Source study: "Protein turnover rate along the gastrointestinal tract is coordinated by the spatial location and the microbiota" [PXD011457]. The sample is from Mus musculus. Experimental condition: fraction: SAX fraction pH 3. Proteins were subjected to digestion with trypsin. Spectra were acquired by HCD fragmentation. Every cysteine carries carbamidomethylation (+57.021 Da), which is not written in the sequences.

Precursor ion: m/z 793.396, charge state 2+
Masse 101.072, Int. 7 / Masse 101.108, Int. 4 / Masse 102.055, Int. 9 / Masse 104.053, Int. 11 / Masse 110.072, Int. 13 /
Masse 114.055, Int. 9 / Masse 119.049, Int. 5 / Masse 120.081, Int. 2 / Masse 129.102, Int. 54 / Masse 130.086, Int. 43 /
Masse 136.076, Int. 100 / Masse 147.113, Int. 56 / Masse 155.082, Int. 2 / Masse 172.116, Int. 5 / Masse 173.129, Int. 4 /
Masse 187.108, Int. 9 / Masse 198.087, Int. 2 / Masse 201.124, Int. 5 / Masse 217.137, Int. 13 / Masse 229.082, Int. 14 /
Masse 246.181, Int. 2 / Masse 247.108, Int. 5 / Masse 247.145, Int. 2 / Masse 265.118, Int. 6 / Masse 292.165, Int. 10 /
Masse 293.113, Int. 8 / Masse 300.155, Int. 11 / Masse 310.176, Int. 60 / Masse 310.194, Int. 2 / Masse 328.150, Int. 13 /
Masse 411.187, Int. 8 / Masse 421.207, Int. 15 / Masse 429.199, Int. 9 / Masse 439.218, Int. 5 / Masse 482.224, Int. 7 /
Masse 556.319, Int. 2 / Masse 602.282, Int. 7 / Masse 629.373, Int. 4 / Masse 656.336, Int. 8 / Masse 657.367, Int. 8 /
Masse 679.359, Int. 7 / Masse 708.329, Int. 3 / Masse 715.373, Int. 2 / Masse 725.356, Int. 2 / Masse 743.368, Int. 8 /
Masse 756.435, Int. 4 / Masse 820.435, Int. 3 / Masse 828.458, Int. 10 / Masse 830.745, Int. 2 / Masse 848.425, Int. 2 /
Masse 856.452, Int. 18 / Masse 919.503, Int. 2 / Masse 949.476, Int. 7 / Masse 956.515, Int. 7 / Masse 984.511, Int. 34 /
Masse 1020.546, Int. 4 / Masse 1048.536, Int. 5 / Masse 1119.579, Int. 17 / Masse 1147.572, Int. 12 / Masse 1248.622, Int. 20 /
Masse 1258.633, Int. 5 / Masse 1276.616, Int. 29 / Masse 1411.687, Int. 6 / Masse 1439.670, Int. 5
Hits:
- (ac)-ADVTARSLQYEYK (confidence 0.99)
Modified residues: acetylation on the N-terminus
Elemental formula: C70H108N18O24
Share of listed intensity explained: 85%
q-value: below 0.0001
Source protein: U5 small nuclear ribonucleoprotein 200 kDa helicase (Snrnp200, Q6P4T2)
Position in protein: 2-14
Taxon: Mus musculus
Residues whose order the peaks leave open: A5-R6
Explained peaks:
Masse 101.072, Int. 7 <imm(Q)> / Masse 101.108, Int. 4 <imm(K)> / Masse 102.055, Int. 9 <imm(E)> / Masse 104.053, Int. 11 <?> / Masse 110.072, Int. 13 <?> /
Masse 114.055, Int. 9 <b1> / Masse 119.049, Int. 5 <?> / Masse 120.081, Int. 2 <?> / Masse 129.102, Int. 54 <y1-H2O> / Masse 130.086, Int. 43 <y1-NH3> /
Masse 136.076, Int. 100 <imm(Y)> / Masse 147.113, Int. 56 <y1> / Masse 155.082, Int. 2 <?> / Masse 172.116, Int. 5 <?> / Masse 173.129, Int. 4 <int. VT-CO> /
Masse 187.108, Int. 9 <?> / Masse 198.087, Int. 2 <?> / Masse 201.124, Int. 5 <int. VT> / Masse 217.137, Int. 13 <?> / Masse 229.082, Int. 14 <b2> /
Masse 246.181, Int. 2 <?> / Masse 247.108, Int. 5 <?> / Masse 247.145, Int. 2 <?> / Masse 265.118, Int. 6 <int. YE-CO> / Masse 292.165, Int. 10 <y2-H2O> /
Masse 293.113, Int. 8 <int. YE> / Masse 300.155, Int. 11 <a3> / Masse 310.176, Int. 60 <y2> / Masse 310.194, Int. 2 <?> / Masse 328.150, Int. 13 <b3> /
Masse 411.187, Int. 8 <b4-H2O> / Masse 421.207, Int. 15 <y3-H2O> / Masse 429.199, Int. 9 <b4> / Masse 439.218, Int. 5 <y3> / Masse 482.224, Int. 7 <b5-H2O> /
Masse 556.319, Int. 2 <?> / Masse 602.282, Int. 7 <y4> / Masse 629.373, Int. 4 <?> / Masse 656.336, Int. 8 <b6> / Masse 657.367, Int. 8 <?> /
Masse 679.359, Int. 7 <y11^2> / Masse 708.329, Int. 3 <?> / Masse 715.373, Int. 2 <a7> / Masse 725.356, Int. 2 <b7-H2O> / Masse 743.368, Int. 8 <b7> /
Masse 756.435, Int. 4 <?> / Masse 820.435, Int. 3 <?> / Masse 828.458, Int. 10 <a8> / Masse 830.745, Int. 2 <?> / Masse 848.425, Int. 2 <?> /
Masse 856.452, Int. 18 <b8> / Masse 919.503, Int. 2 <?> / Masse 949.476, Int. 7 <?> / Masse 956.515, Int. 7 <a9> / Masse 984.511, Int. 34 <b9> /
Masse 1020.546, Int. 4 <?> / Masse 1048.536, Int. 5 <?> / Masse 1119.579, Int. 17 <a10> / Masse 1147.572, Int. 12 <b10> / Masse 1248.622, Int. 20 <a11> /
Masse 1258.633, Int. 5 <y10> / Masse 1276.616, Int. 29 <b11> / Masse 1411.687, Int. 6 <a12> / Masse 1439.670, Int. 5 <b12>